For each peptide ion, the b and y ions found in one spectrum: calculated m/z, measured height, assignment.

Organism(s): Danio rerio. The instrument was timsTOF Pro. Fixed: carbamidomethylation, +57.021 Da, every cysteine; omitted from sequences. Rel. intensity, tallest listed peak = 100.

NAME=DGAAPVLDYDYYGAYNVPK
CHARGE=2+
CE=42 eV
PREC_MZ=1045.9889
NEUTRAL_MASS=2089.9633
# mz	Abund	Annotation
244.093	100	b3+
244.166	60	y2+
315.130	30	b4+
343.234	60	y3+
412.183	37	b5+
457.277	58	y4+
511.251	59	b6+
620.340	26	y5+
624.335	69	b7+
691.377	19	y6+
739.362	28	b8+
748.399	45	y7+
902.425	28	b9+
911.462	48	y8+
1017.452	42	b10+
1074.526	19	y9+
1180.516	9	b11+
1189.552	8	y10+
1343.579	8	b12+
1352.616	8	y11+
1400.600	8	b13+
1467.643	40	y12+

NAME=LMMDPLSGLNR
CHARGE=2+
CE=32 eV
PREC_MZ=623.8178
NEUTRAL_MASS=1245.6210
# mz	Abund	Annotation
245.132	66	b2+
376.172	57	b3+
402.246	27	y3+
459.267	23	y4+
491.199	37	b4+
546.299	39	y5+
588.252	17	b5+
659.383	100	y6+
701.336	60	b6+
756.436	88	y7+
788.368	43	b7+
871.463	50	y8+
958.474	27	b9+
1002.504	47	y9+
1072.517	32	b10+
1133.544	10	y10+

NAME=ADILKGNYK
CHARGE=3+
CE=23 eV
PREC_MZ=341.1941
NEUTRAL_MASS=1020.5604
# mz	Abund	Annotation
305.171	16	y5++
310.176	39	y2+
361.713	26	y6++
418.255	13	y7++
424.219	45	y3+
475.769	25	y8++
481.241	100	y4+
609.336	19	y5+
722.420	31	y6+
835.504	9	y7+

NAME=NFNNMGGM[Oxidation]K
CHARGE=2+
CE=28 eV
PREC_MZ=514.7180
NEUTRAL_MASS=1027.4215
# mz	Abund	Annotation
262.119	24	b2+
294.148	35	y2+
351.170	49	y3+
376.162	33	b3+
408.191	44	y4+
490.204	8	b4+
539.232	36	y5+
653.275	21	y6+
767.317	100	y7+

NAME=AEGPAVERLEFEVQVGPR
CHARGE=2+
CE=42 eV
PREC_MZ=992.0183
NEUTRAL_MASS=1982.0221
# mz	Abund	Annotation
201.087	50	b2+
258.108	15	b3+
272.172	59	y2+
329.193	44	y3+
355.161	32	b4+
426.198	11	b5+
428.262	12	y4+
525.267	34	b6+
556.320	39	y5+
654.309	69	b7+
655.389	83	y6+
784.431	43	y7+
810.410	39	b8+
931.500	66	y8+
1052.537	100	b10+
1060.542	11	y9+
1173.626	31	y10+
1328.648	25	b12+
1427.717	12	b13+
1555.775	64	b14+

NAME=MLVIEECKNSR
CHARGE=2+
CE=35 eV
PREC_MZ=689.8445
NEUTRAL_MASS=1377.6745
# mz	Abund	Annotation
245.132	41	b2+
262.151	5	y2+
344.200	92	b3+
376.194	10	y3+
457.284	19	b4+
504.289	25	y4+
586.327	18	b5+
664.320	51	y5+
715.370	16	b6+
793.362	100	y6+
875.400	12	b7+
922.405	89	y7+
1035.489	39	y8+
1117.538	11	b9+
1134.557	17	y9+
1247.641	4	y10+

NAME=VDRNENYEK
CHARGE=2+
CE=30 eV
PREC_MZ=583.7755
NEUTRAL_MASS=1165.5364
# mz	Abund	Annotation
215.103	32	b2+
276.155	25	y2+
371.204	26	b3+
439.219	29	y3+
485.247	21	b4+
553.262	30	y4+
614.289	35	b5+
682.304	16	y5+
728.332	100	b6+
796.347	18	y6+
891.396	44	b7+
1020.438	41	b8+

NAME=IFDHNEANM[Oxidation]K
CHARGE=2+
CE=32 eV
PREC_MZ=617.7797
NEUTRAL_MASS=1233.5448
# mz	Abund	Annotation
376.187	61	b3+
479.228	50	y4+
513.246	56	b4+
627.289	14	b5+
722.314	49	y6+
756.331	13	b6+
827.368	64	b7+
859.373	14	y7+
941.411	100	b8+
974.400	16	y8+
1121.468	36	y9+

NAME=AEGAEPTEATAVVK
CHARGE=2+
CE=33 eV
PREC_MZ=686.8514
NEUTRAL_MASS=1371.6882
# mz	Abund	Annotation
201.087	27	b2+
246.181	38	y2+
258.108	88	b3+
329.146	100	b4+
416.287	52	y4+
458.188	75	b5+
517.334	7	y5+
588.372	59	y6+
656.289	22	b7+
717.414	32	y7+
785.331	17	b8+
818.462	20	y8+
856.368	22	b9+
915.515	22	y9+
957.416	8	b10+
1044.557	31	y10+
1115.594	17	y11+
1172.616	25	y12+

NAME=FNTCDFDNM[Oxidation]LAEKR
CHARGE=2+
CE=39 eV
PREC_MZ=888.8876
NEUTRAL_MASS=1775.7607
# mz	Abund	Annotation
262.119	26	b2+
303.214	100	y2+
363.166	13	b3+
432.257	29	y3+
503.294	41	y4+
523.197	23	b4+
616.378	29	y5+
638.224	44	b5+
763.413	64	y6+
785.292	8	b6+
877.456	13	y7+
900.319	19	b7+
992.483	34	y8+
1139.551	14	y9+
1254.578	17	y10+

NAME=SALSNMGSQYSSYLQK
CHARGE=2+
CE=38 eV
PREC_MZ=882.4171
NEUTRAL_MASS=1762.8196
# mz	Abund	Annotation
272.160	45	b3+
275.171	50	y2+
359.193	46	b4+
388.255	85	y3+
473.235	56	b5+
551.319	78	y4+
604.276	53	b6+
638.351	83	y5+
661.297	10	b7+
725.383	48	y6+
748.329	73	b8+
876.388	33	b9+
888.446	100	y7+
1016.505	34	y8+
1039.451	42	b10+
1103.537	60	y9+
1160.558	100	y10+
1213.515	18	b12+
1291.599	34	y11+
1405.642	24	y12+
1489.663	9	b14+
1492.674	21	y13+
1605.758	19	y14+

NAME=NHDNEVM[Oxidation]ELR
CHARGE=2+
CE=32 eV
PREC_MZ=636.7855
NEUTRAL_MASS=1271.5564
# mz	Abund	Annotation
252.109	91	b2+
288.203	76	y2+
367.136	36	b3+
417.246	55	y3+
481.179	33	b4+
564.281	31	y4+
610.222	84	b5+
663.349	54	y5+
709.290	100	b6+
792.392	18	y6+
856.325	57	b7+
906.435	16	y7+
985.368	18	b8+
1021.462	60	y8+

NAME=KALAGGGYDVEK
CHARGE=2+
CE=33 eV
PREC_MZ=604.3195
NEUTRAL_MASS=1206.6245
# mz	Abund	Annotation
276.155	84	y2+
313.223	17	b3+
375.224	34	y3+
384.261	26	b4+
441.282	32	b5+
490.251	35	y4+
498.303	26	b6+
555.325	34	b7+
653.314	20	y5+
710.336	14	y6+
718.388	23	b8+
767.357	27	y7+
824.378	100	y8+
833.415	68	b9+
895.416	81	y9+
932.484	19	b10+
1008.500	52	y10+
1061.526	8	b11+
1079.537	50	y11+